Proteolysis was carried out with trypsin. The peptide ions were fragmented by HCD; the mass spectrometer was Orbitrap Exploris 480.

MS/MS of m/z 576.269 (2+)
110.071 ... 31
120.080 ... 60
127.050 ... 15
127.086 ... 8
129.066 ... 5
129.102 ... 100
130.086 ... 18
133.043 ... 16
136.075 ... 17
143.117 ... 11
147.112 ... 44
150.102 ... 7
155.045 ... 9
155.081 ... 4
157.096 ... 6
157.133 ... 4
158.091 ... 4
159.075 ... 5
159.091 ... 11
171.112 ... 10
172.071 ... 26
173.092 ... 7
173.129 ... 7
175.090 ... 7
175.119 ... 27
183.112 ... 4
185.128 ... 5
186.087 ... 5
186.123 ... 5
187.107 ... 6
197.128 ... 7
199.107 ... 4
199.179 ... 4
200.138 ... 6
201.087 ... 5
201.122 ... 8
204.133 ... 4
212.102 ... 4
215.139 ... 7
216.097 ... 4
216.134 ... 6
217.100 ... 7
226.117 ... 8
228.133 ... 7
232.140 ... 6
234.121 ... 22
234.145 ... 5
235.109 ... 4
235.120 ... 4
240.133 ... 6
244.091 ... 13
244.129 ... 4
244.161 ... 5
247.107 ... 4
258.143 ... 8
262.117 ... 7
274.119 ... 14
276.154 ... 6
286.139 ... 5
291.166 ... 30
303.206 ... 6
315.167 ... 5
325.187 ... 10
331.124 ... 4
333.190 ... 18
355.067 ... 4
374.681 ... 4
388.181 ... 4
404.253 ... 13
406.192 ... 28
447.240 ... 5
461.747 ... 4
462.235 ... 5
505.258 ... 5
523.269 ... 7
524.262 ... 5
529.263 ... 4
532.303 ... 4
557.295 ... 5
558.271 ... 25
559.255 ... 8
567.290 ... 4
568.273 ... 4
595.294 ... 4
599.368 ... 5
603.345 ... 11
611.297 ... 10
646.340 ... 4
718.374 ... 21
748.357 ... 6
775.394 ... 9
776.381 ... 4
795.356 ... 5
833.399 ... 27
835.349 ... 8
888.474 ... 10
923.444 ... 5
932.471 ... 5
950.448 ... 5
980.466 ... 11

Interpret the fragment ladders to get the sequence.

Taking the precursor at m/z 576.269 with its charge of 2+, we get a neutral mass of 1150.523 Da.

Starting from water plus a proton (19.018), the y series reads from the C-terminus:
y1 147.112: +128.094 = K
y ion 303.206: +156.094 = tentatively R, or G + V, order unknown
y ion 404.253: +101.047 = T
y ion 532.303: +128.050 = Q
y ion 603.345: +71.042 = A
y ion 718.374: +115.029 = D
y ion 833.399: +115.025 = D
y ion 980.466: +147.067 = F
The gap from the last y ion to the whole peptide (MH+) is 171.06, which corresponds to tentatively G + N, order unknown

The steps fix <gap 171.06>FDDAQT<gap 156.094>K, where a mass stands for residues that they leave open.

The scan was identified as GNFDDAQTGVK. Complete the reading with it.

Gap 171.06 -> GN (171.064)
Gap 156.094 -> GV (156.090)
The peptide's calculated mass is 1150.525 Da.

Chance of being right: 99%
Ion assignments: {"147.11": "y1 +K", "303.21": "y3 +GV", "404.25": "y4 +T", "532.30": "y5 +Q", "603.35": "y6 +A", "718.37": "y7 +D", "833.40": "y8 +D", "980.47": "y9 +F", "172.07": "b2 +GN", "129.10": "y1-H2O", "130.09": "y1-NH3", "258.14": "y5-NH3++", "155.05": "b2-NH3", "120.08": "immonium F"}